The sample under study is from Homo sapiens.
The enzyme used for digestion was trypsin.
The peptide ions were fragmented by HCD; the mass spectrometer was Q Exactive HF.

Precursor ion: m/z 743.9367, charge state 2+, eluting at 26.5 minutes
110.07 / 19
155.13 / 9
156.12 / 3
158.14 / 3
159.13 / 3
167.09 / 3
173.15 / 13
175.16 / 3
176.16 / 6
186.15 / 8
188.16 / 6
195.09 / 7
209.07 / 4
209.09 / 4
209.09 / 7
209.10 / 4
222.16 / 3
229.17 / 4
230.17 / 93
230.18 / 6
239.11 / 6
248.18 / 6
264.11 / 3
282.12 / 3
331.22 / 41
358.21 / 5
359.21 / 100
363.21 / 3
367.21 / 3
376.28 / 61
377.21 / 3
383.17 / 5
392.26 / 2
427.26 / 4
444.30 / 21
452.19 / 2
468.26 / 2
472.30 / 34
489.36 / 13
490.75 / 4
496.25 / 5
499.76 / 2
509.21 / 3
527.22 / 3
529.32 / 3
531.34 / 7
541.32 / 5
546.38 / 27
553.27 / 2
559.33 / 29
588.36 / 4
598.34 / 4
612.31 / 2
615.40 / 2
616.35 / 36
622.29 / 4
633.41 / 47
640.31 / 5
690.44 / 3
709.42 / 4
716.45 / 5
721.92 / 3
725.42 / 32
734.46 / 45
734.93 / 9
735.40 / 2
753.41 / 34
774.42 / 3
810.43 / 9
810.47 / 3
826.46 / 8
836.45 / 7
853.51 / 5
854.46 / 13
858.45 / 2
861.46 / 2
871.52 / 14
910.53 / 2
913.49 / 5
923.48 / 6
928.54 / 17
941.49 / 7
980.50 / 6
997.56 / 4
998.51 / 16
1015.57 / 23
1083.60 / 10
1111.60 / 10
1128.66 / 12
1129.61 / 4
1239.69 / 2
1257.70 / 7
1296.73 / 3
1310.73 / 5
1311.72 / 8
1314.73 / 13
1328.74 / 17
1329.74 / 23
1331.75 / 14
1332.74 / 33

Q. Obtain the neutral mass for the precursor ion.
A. 1485.859 Da, found by subtracting 1.00728 from the m/z and multiplying the difference by 2.

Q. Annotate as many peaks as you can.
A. 376.28: y1, 489.36: y2, 546.38: y3, 633.41: y4, 734.46: y5, 871.52: y6, 928.54: y7, 1015.57: y8, 1128.66: y9, 359.21: b1, 472.30: b2, 559.33: b3, 616.35: b4, 753.41: b5, 377.21: b5++, 854.46: b6, 941.49: b7, 998.51: b8, 499.76: b8++, 1111.60: b9, 615.40: y4-H2O, 716.45: y5-H2O, 853.51: y6-H2O, 427.26: y6-H2O++, 910.53: y7-H2O, 997.56: y8-H2O, 541.32: b3-H2O, 598.34: b4-H2O, 735.40: b5-H2O, 836.45: b6-H2O, 923.48: b7-H2O, 980.50: b8-H2O, 490.75: b8-H2O++, 331.22: a1, 444.30: a2, 531.34: a3, 588.36: a4, 725.42: a5, 826.46: a6, 913.49: a7, 1083.60: a9, 734.93: precursor-H2O++, 167.09: internal GH-CO, 195.09: internal GH, 239.11: internal HT, 264.11: internal SGH-H2O, 282.12: internal SGH, 383.17: internal SGHT, 110.07: imm(H), 230.17: cleaved tag

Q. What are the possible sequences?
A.
* [+229.1629]-EISGHTSGIK[+229.1629]: 0.99

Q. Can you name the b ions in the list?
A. b1, b2, b3, b4, b5, b6, b7, b8 and b9.

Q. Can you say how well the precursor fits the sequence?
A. The error is +2.1 ppm relative to the theoretical m/z of 743.9351.

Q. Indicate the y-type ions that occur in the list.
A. y1, y2, y3, y4, y5, y6, y7, y8 and y9.